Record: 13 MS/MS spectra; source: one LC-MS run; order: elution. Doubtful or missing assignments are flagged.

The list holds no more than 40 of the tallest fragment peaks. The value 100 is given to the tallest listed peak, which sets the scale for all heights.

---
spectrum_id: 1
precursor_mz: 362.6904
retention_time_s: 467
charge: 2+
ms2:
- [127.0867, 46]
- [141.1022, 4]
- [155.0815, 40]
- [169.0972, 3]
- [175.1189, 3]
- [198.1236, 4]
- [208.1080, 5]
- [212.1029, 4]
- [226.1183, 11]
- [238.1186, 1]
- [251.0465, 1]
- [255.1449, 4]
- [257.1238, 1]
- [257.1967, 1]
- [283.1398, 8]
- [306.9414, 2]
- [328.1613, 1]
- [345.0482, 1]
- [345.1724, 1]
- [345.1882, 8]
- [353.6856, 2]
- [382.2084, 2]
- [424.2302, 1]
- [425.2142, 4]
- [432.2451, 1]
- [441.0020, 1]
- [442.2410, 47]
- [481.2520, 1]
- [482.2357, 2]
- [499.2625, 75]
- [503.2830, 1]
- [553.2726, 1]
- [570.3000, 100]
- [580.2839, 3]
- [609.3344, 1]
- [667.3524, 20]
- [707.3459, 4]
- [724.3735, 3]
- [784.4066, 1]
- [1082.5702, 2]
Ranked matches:
#1 GPAGPP(+15.99)GR, 75%
Peak annotations: 175.1189 (y1 +R) | 345.1882 (y3 +P(+15.99)G) | 442.2410 (y4 +P) | 499.2625 (y5 +G) | 570.3000 (y6 +A) | 667.3524 (y7 +P) | 155.0815 (b2 +GP) | 226.1183 (b3 +A) | 283.1398 (b4 +G) | 328.1613 (y3-NH3) | 424.2302 (y4-H2O) | 425.2142 (y4-NH3) | 482.2357 (y5-NH3) | 553.2726 (y6-NH3) | 208.1080 (b3-H2O) | 127.0867 (a2) | 198.1236 (a3) | 255.1449 (a4) | 353.6856 (prec-H2O^2) | 724.3735 (prec) | 141.1022 (int. PA-CO) | 169.0972 (int. PA)

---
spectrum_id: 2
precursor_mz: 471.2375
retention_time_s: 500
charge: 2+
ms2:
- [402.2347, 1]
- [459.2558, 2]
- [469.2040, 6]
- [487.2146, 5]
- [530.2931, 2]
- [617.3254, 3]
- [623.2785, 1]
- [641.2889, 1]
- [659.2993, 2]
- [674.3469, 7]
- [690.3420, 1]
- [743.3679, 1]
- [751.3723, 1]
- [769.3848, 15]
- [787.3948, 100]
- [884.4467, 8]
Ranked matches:
#1 GPP(+15.99)GSAGTPGK, 75%
Peak annotations: 402.2347 (y4) | 459.2558 (y5 +G) | 530.2931 (y6 +A) | 617.3254 (y7 +S) | 674.3469 (y8 +G) | 787.3948 (y9 +P(+15.99)) | 884.4467 (y10 +P) | 641.2889 (b8) | 769.3848 (y9-H2O) | 623.2785 (b8-H2O) | 487.2146 (int. P(+15.99)GSAGT)

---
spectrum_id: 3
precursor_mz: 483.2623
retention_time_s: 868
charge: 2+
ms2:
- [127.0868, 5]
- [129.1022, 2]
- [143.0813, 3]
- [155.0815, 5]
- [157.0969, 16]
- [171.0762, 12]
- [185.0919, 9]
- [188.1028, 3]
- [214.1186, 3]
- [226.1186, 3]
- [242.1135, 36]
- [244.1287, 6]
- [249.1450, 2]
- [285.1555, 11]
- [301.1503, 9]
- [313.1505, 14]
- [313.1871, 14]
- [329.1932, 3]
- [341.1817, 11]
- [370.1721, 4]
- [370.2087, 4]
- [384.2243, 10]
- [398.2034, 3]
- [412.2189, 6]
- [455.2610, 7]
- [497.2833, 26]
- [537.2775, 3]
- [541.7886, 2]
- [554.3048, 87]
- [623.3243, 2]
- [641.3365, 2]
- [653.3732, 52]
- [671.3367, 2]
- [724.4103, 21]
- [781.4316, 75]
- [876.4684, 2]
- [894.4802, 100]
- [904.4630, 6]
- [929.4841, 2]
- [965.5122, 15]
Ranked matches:
#1 AVGSPGPAGPR, 55%
#2 AVGPSGPAGPR, 40%
The order of two neighbouring residues is in doubt.
Peak annotations, assuming the first: 329.1932 (y3 +GPR) | 497.2833 (y5 +PA) | 249.1450 (y5^2) | 554.3048 (y6 +G) | 894.4802 (y10) | 412.2189 (b5) | 537.2775 (y6-NH3) | 876.4684 (y10-H2O) | 384.2243 (a5) | 965.5122 (prec) | 226.1186 (int. GPA) | 242.1135 (int. GSP) | 244.1287 (int. VGS) | 341.1817 (int. VGSP)

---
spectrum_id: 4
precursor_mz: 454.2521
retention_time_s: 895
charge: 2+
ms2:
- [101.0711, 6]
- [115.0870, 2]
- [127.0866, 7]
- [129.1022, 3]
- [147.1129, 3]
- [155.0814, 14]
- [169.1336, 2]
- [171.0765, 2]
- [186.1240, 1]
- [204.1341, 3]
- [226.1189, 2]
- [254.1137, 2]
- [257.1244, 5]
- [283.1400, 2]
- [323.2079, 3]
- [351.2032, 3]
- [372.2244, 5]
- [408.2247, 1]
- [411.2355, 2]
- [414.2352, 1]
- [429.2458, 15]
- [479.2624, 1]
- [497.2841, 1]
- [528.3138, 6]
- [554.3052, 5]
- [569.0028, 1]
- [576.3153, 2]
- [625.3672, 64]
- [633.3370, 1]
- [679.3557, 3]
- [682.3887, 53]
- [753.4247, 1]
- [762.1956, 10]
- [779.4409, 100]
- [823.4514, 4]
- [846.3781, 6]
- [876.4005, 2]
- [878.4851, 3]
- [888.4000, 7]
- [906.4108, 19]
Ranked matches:
#1 GAPGPVGPAGK, 99%
Theoretical neutral mass: 906.4923 Da
Intensity explained: 77%
Peak annotations: 147.1129 (y1 +K) | 204.1341 (y2 +G) | 372.2244 (y4 +PA) | 429.2458 (y5 +G) | 528.3138 (y6 +V) | 625.3672 (y7 +P) | 682.3887 (y8 +G) | 779.4409 (y9 +P) | 226.1189 (b3 +GAP) | 283.1400 (b4 +G) | 479.2624 (b6 +PV) | 633.3370 (b8 +GP) | 129.1022 (y1-H2O) | 186.1240 (y2-H2O) | 101.0711 (a2) | 127.0866 (int. PG-CO) | 155.0814 (int. PG) | 351.2032 (int. PGPV) | 408.2247 (int. PGPVG)

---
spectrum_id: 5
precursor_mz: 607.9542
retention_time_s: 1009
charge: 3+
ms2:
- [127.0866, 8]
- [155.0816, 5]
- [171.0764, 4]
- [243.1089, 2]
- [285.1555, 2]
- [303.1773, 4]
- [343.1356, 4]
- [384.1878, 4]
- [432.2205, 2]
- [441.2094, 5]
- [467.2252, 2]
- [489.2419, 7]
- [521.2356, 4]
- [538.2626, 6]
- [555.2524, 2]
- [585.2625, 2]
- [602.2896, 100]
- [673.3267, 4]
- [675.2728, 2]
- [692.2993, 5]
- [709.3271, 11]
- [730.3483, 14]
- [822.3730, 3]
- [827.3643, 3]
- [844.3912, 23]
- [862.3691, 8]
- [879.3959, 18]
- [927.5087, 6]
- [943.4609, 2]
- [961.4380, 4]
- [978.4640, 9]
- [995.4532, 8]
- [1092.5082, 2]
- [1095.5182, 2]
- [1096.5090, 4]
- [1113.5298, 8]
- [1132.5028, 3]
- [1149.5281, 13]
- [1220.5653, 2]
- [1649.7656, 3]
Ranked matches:
#1 GPP(+15.99)GNVGNP(+15.99)GVNGAP(+15.99)GEAGR, 70%
Peak annotations: 303.1773 (y3 +AGR) | 432.2205 (y4 +E) | 489.2419 (y5 +G) | 602.2896 (y6 +P(+15.99)) | 673.3267 (y7 +A) | 730.3483 (y8 +G) | 844.3912 (y9 +N) | 943.4609 (y10 +V) | 1113.5298 (y12 +P(+15.99)G) | 155.0816 (b2 +GP) | 538.2626 (b6) | 709.3271 (b8 +GN) | 822.3730 (b9 +P(+15.99)) | 879.3959 (b10 +G) | 978.4640 (b11 +V) | 1092.5082 (b12 +N) | 1149.5281 (b13 +G) | 1220.5653 (b14 +A) | 585.2625 (y6-NH3) | 827.3643 (y9-NH3) | 1095.5182 (y12-H2O) | 1096.5090 (y12-NH3) | 1649.7656 (y18-H2O) | 521.2356 (b6-NH3) | 692.2993 (b8-NH3) | 862.3691 (b10-NH3) | 961.4380 (b11-NH3) | 1132.5028 (b13-NH3) | 127.0866 (a2) | 171.0764 (int. P(+15.99)G) | 243.1089 (int. NGA) | 384.1878 (int. P(+15.99)GNV) | 441.2094 (int. P(+15.99)GNVG) | 555.2524 (int. P(+15.99)GNVGN)

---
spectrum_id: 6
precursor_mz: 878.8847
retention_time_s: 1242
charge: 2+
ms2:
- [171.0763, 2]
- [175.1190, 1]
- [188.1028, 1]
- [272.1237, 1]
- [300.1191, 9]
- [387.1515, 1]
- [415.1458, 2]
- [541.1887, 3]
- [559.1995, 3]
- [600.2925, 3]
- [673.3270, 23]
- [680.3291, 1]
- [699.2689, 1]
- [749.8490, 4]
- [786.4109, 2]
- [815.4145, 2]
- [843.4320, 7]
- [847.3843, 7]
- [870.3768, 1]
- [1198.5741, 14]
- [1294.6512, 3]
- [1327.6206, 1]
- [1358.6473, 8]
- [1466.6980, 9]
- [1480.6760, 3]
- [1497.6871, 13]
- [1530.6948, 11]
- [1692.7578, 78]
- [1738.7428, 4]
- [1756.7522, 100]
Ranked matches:
#1 DGSP(+15.99)GEP(+15.99)GANGIP(+15.99)GAAGER, 20%
#2 DGSP(+15.99)GEP(+15.99)GANGLP(+15.99)GAAGER, 20%
These differ only by I and L, which have the same mass.
Peak annotations, assuming the first: 175.1190 (y1 +R) | 673.3270 (y7) | 786.4109 (y8 +I) | 843.4320 (y9 +G) | 1198.5741 (y13) | 1327.6206 (y14 +E) | 1497.6871 (y16 +P(+15.99)G) | 559.1995 (b6) | 1480.6760 (y16-NH3) | 541.1887 (b6-H2O) | 870.3768 (prec-NH3^2) | 300.1191 (int. P(+15.99)GE) | 387.1515 (int. SP(+15.99)GE)

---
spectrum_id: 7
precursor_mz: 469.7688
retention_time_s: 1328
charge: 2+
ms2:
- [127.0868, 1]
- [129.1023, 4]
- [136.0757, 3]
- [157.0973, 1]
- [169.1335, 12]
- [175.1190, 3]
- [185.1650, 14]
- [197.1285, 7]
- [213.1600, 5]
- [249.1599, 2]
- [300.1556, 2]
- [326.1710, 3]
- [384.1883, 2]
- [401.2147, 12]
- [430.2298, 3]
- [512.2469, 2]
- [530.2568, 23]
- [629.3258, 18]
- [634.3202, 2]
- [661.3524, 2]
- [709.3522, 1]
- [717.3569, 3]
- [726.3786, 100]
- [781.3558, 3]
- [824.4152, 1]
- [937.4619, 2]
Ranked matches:
#1 IVPVEPER, 99%
Theoretical neutral mass: 937.5233 Da
Intensity explained: 88%
Peak annotations: 175.1190 (y1 +R) | 401.2147 (y3 +PE) | 530.2568 (y4 +E) | 629.3258 (y5 +V) | 726.3786 (y6 +P) | 213.1600 (b2 +IV) | 384.1883 (y3-NH3) | 512.2469 (y4-H2O) | 709.3522 (y6-NH3) | 185.1650 (a2) | 169.1335 (int. VP-CO) | 197.1285 (int. VP) | 326.1710 (int. PVE)

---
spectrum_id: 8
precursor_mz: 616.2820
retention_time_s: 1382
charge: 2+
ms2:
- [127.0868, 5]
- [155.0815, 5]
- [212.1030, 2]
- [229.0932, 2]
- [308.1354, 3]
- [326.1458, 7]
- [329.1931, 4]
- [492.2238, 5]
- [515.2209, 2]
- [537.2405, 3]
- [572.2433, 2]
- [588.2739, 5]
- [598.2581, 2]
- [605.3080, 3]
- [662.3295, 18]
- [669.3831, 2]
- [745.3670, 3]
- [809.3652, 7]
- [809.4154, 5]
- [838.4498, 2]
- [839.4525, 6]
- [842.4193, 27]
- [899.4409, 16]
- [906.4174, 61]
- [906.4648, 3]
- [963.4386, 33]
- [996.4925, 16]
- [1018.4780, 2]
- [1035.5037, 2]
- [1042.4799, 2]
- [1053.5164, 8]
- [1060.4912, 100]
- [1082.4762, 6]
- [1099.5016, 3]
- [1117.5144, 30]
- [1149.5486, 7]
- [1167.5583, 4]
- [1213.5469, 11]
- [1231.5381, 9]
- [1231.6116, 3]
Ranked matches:
#1 GGGPGPM(+15.99)GLM(+31.99)GPR, 85%
Theoretical neutral mass: 1230.5485 Da
Intensity explained: 81%
Peak annotations: 329.1931 (y3 +GPR) | 492.2238 (y4 +M(+31.99)) | 605.3080 (y5 +L) | 662.3295 (y6 +G) | 809.3652 (y7 +M(+15.99)) | 906.4174 (y8 +P) | 963.4386 (y9 +G) | 1060.4912 (y10 +P) | 1117.5144 (y11 +G) | 326.1458 (b5) | 745.3670 (y7-CH4SO) | 842.4193 (y8-CH4SO) | 899.4409 (y9-CH4SO) | 996.4925 (y10-CH4SO) | 1053.5164 (y11-CH4SO) | 308.1354 (b5-H2O) | 127.0868 (int. GP-CO) | 155.0815 (int. GP) | 212.1030 (int. GGP)

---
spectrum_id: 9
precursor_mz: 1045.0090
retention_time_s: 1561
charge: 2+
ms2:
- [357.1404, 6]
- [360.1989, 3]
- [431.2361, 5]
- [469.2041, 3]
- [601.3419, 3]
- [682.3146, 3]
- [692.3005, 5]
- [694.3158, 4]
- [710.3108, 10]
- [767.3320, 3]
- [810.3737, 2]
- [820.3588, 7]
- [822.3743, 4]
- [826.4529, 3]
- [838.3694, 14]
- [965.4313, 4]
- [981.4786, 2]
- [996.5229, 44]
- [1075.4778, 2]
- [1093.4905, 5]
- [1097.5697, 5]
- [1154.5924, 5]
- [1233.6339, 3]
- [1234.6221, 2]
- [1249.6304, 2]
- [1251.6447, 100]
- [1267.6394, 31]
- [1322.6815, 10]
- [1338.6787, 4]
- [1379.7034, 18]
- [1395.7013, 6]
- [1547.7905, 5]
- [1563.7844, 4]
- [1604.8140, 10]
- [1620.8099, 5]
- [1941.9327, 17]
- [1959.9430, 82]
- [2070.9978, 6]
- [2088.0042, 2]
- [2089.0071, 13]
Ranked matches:
#1 GAP(+15.99)GADGPAGAPGTP(+15.99)GPQGIAGQR, 45%
#2 GAPGADGP(+15.99)AGAPGTP(+15.99)GPQGIAGQR, 30%
The doubt is over which residue is modified.
Peak annotations, assuming the first: 360.1989 (y3 +GQR) | 431.2361 (y4 +A) | 601.3419 (y6 +GI) | 826.4529 (y8 +PQ) | 996.5229 (y10 +P(+15.99)G) | 1097.5697 (y11 +T) | 1154.5924 (y12 +G) | 1251.6447 (y13 +P) | 1322.6815 (y14 +A) | 1379.7034 (y15 +G) | 1547.7905 (y17 +PA) | 1604.8140 (y18 +G) | 710.3108 (b9) | 767.3320 (b10 +G) | 838.3694 (b11 +A) | 1093.4905 (b14 +PGT) | 1233.6339 (y13-H2O) | 1234.6221 (y13-NH3) | 692.3005 (b9-H2O) | 820.3588 (b11-H2O) | 1075.4778 (b14-H2O) | 682.3146 (a9) | 810.3737 (a11) | 2089.0071 (prec) | 357.1404 (int. P(+15.99)GAD)

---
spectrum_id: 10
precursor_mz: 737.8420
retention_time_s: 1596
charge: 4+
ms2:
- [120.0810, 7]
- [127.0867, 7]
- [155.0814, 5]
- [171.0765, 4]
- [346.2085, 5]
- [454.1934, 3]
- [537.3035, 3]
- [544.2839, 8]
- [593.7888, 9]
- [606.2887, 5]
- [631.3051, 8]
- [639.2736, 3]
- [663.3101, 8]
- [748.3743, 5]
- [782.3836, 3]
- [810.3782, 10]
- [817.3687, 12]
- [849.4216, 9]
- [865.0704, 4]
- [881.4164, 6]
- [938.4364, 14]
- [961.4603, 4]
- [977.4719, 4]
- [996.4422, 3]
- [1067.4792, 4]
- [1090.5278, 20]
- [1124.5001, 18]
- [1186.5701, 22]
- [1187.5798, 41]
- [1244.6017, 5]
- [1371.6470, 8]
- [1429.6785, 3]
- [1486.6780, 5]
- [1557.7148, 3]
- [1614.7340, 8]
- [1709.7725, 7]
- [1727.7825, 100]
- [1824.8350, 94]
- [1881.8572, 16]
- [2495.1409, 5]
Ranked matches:
#1 GEP(+15.99)GPP(+15.99)GPAGFAGPP(+15.99)GADGQP(+15.99)GAKGEP(+15.99)GDAGAK, 35%
Peak annotations: 346.2085 (y4) | 631.3051 (y7 +P(+15.99)GD) | 817.3687 (y9 +GE) | 1186.5701 (y13) | 593.7888 (y13^2) | 1371.6470 (y15 +GQ) | 1486.6780 (y16 +D) | 1557.7148 (y17 +A) | 1614.7340 (y18 +G) | 1727.7825 (y19 +P(+15.99)) | 1824.8350 (y20 +P) | 1881.8572 (y21 +G) | 2495.1409 (y28) | 454.1934 (b5) | 996.4422 (b11) | 1067.4792 (b12 +A) | 1124.5001 (b13 +G) | 1709.7725 (y19-H2O) | 127.0867 (int. GP-CO) | 155.0814 (int. GP) | 171.0765 (int. P(+15.99)G) | 120.0810 (imm. F)

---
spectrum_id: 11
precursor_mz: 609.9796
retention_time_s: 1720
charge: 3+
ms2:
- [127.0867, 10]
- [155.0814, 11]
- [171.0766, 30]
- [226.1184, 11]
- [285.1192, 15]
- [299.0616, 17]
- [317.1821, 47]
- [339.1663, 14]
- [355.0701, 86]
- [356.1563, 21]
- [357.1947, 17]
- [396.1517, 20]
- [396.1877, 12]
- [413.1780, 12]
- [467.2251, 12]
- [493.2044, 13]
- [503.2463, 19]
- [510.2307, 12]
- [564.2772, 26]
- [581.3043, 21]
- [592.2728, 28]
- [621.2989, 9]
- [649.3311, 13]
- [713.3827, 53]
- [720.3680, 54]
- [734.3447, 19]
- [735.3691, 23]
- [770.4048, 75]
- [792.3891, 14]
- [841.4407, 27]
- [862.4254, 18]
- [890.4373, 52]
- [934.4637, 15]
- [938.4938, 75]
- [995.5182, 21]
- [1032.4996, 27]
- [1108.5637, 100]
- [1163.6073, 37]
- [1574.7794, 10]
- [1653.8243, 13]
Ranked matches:
#1 VGPP(+15.99)GPAGAP(+15.99)GPAGPIGEP(+15.99)GK, 35%
#2 VGPP(+15.99)GPAGAP(+15.99)GPAGPLGEP(+15.99)GK, 35%
These differ only by I and L, which have the same mass.
Peak annotations, assuming the first: 317.1821 (y3 +P(+15.99)GK) | 503.2463 (y5 +GE) | 713.3827 (y7 +PI) | 357.1947 (y7^2) | 770.4048 (y8 +G) | 841.4407 (y9 +A) | 938.4938 (y10 +P) | 995.5182 (y11 +G) | 1108.5637 (y12 +P(+15.99)) | 1574.7794 (y18) | 649.3311 (b8) | 720.3680 (b9 +A) | 890.4373 (b11 +P(+15.99)G) | 581.3043 (y13-H2O^2) | 1653.8243 (y19-H2O) | 127.0867 (int. GP-CO) | 155.0814 (int. GP) | 171.0766 (int. P(+15.99)G) | 226.1184 (int. GPA) | 339.1663 (int. P(+15.99)GPA) | 396.1877 (int. P(+15.99)GPAG) | 467.2251 (int. P(+15.99)GPAGA)

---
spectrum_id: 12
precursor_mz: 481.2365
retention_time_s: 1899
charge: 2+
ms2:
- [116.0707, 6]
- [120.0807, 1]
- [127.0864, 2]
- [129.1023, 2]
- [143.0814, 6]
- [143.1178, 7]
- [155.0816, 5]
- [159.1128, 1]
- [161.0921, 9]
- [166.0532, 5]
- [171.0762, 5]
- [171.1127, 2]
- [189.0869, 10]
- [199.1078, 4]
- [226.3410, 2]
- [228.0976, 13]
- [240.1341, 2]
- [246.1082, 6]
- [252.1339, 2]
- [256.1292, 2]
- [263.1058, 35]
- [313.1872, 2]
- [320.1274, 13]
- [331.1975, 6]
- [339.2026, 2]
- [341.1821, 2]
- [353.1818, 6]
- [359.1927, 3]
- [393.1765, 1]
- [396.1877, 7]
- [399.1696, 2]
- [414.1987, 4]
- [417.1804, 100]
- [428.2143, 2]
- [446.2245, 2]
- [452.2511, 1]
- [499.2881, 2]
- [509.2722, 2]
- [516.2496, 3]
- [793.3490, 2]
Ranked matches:
#1 STGISVPGPM(+15.99), 98%
Theoretical neutral mass: 960.4586 Da
Intensity explained: 86%
Peak annotations: 166.0532 (y1 +M(+15.99)) | 263.1058 (y2 +P) | 320.1274 (y3 +G) | 417.1804 (y4 +P) | 516.2496 (y5 +V) | 189.0869 (b2 +ST) | 246.1082 (b3 +G) | 359.1927 (b4 +I) | 446.2245 (b5 +S) | 199.1078 (y2-CH4SO) | 256.1292 (y3-CH4SO) | 353.1818 (y4-CH4SO) | 399.1696 (y4-H2O) | 452.2511 (y5-CH4SO) | 171.0762 (b2-H2O) | 228.0976 (b3-H2O) | 341.1821 (b4-H2O) | 428.2143 (b5-H2O) | 161.0921 (a2) | 331.1975 (a4) | 127.0864 (int. PG-CO) | 143.1178 (int. GI-CO) | 155.0816 (int. PG) | 171.1127 (int. GI) | 252.1339 (int. PGP)

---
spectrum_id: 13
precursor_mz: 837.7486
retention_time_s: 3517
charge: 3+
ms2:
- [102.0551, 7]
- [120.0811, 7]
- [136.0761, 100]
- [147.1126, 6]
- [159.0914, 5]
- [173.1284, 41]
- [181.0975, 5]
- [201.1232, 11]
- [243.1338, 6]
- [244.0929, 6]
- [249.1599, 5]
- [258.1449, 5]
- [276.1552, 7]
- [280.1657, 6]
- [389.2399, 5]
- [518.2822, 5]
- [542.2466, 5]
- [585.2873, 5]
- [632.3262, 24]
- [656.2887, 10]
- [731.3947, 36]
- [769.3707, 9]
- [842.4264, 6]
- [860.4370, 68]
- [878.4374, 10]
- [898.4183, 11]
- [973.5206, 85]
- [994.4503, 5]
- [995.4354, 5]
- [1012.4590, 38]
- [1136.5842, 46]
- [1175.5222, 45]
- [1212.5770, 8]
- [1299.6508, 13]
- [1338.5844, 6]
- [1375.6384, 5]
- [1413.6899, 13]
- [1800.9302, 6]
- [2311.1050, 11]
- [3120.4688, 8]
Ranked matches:
#1 SIPTVNENLENYYLEVNELEK isolated at M+1, 50%
#2 SIPTVN(+0.98)ENLENYYLEVNELEK, 20%
#3 SIPTVNEN(+0.98)LENYYLEVNELEK, 20%
Peak annotations, assuming the first: 147.1126 (y1 +K) | 276.1552 (y2 +E) | 389.2399 (y3 +L) | 518.2822 (y4 +E) | 632.3262 (y5 +N) | 731.3947 (y6 +V) | 860.4370 (y7 +E) | 973.5206 (y8 +L) | 1136.5842 (y9 +Y) | 1299.6508 (y10 +Y) | 1413.6899 (y11 +N) | 201.1232 (b2 +SI) | 258.1449 (y2-H2O) | 842.4264 (y7-H2O) | 280.1657 (b3-H2O) | 173.1284 (a2) | 243.1338 (int. LE) | 244.0929 (int. NE) | 102.0551 (imm. E) | 136.0761 (imm. Y)

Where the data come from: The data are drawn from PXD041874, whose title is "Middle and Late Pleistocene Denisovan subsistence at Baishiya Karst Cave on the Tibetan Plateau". Recorded for this sample: material: bone; setting: modern reference specimen. Protein cleavage by trypsin. Spectrometer: Orbitrap Exploris 480.